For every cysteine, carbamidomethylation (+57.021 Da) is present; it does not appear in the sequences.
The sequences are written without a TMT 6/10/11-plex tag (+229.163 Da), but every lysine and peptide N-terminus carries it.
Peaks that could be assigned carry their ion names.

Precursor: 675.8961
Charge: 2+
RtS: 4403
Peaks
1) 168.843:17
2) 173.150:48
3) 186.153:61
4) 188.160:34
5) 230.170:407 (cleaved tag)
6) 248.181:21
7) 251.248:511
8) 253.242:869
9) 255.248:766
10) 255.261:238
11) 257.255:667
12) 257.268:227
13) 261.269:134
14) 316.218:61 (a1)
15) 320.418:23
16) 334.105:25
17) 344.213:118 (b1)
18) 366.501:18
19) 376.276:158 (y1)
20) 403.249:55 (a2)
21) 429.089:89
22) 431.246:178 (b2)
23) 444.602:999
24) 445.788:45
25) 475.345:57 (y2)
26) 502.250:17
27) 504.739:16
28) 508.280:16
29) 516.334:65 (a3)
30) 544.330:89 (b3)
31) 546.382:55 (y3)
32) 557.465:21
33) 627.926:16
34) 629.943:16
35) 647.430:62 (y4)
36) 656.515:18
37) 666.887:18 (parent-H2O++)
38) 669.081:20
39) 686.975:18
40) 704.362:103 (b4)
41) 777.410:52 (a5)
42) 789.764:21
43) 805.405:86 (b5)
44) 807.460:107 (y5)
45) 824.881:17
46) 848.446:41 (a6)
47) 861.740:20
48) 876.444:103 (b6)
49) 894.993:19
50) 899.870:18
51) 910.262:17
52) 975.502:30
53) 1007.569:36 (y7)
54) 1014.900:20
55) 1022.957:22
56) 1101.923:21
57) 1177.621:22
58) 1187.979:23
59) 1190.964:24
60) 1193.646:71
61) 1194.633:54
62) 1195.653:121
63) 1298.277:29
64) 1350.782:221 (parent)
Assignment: NSICTAVK [favoured, 80%]; or NSLCTAVK [outside chance, 15%]
The sequence fits with Ile and with Leu.
Precursor neutral mass: 1349.778 Da

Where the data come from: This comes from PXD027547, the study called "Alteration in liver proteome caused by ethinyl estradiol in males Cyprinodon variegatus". Organism(s): Cyprinodon variegatus. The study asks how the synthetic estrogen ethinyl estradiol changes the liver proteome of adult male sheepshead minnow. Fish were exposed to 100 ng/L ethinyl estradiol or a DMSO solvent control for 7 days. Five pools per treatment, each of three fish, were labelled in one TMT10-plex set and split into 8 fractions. Conditions of this sample: run type: fraction series; material: liver; sex: male; TMT mix: 5 ethinyl estradiol 100 ng/L pools and 5 solvent control (DMSO) pools; time: 7 days exposure. Protein digestion was performed with trypsin. These spectra were measured on LTQ Orbitrap Elite.